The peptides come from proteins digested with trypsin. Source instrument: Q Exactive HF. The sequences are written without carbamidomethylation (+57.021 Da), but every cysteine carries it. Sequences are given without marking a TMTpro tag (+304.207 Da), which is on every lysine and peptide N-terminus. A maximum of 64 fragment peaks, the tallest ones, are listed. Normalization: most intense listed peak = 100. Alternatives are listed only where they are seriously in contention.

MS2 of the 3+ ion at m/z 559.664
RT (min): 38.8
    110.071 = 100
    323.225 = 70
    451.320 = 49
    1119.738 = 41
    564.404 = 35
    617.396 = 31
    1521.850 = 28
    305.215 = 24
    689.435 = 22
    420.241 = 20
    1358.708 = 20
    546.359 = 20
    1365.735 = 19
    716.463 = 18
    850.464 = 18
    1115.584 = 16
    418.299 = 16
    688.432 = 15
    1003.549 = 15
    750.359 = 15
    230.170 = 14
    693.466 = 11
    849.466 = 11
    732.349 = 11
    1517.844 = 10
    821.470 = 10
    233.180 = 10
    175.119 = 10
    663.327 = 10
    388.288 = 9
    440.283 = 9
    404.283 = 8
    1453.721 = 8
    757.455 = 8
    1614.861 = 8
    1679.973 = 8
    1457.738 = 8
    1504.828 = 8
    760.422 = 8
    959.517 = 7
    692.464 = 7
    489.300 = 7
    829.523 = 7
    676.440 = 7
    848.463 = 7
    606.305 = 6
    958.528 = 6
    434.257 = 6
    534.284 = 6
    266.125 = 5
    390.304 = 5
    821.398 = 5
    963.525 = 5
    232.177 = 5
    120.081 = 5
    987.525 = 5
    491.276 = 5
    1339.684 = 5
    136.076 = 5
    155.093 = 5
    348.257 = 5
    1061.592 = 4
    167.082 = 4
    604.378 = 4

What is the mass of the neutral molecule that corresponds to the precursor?
1675.970 Da, the result of (m/z minus 1.00728) times 3.

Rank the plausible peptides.
  LQAACHQLK, probability 99%

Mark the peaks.
y1+ (451.320); y2+ (564.404); y3+ (692.464); y4+ (829.523); b1+ (418.299); b2+ (546.359); b3+ (617.396); b4+ (688.432); b5+ (848.463); a1+ (390.304); immonium H (110.071); intact tag (305.215)

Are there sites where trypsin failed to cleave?
None present.